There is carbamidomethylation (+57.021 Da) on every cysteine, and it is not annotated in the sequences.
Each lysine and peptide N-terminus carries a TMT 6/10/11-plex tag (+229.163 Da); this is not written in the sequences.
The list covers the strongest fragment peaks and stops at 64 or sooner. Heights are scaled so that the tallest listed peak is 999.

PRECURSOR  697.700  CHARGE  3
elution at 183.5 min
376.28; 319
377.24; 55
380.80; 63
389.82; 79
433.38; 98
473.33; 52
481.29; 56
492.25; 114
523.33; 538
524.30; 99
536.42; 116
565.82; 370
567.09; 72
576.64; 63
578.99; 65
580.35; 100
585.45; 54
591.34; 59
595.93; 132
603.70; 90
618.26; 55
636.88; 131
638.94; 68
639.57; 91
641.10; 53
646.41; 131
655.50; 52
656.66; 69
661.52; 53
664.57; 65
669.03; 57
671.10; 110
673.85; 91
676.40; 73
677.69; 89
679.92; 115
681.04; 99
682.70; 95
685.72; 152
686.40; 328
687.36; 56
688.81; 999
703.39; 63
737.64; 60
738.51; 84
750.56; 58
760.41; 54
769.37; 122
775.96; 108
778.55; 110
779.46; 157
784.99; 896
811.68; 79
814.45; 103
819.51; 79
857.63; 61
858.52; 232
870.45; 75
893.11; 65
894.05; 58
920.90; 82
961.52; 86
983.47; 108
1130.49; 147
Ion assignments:
376.28 y1 +K
523.33 y2 +F
686.40 y3 +Y
814.45 y4 +Q
961.52 y5 +F
481.29 y5^2+
870.45 b6
983.47 b7 +L
492.25 b7^2+
1130.49 b8 +M[Oxidation]
565.82 b8^2+
639.57 b9^2+ +F
703.39 b10^2+ +Q
784.99 b11^2+ +Y
858.52 b12^2+ +F
775.96 b11-H2O^2+
377.24 y1 M+1
524.30 y2 M+1
687.36 y3 M+1
Best match: LGDPEELM[Oxidation]FQYFK, probability 0.99
PTMs: oxidation on M8 | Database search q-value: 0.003 | Species: Homo sapiens | Neutral mass: 2090.078 Da

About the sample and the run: The biological source of the sample is Homo sapiens. enzyme=trypsin. Run on Orbitrap Fusion Lumos, fragmented with CID. The fragment scans are low resolution (about ±0.5 m/z).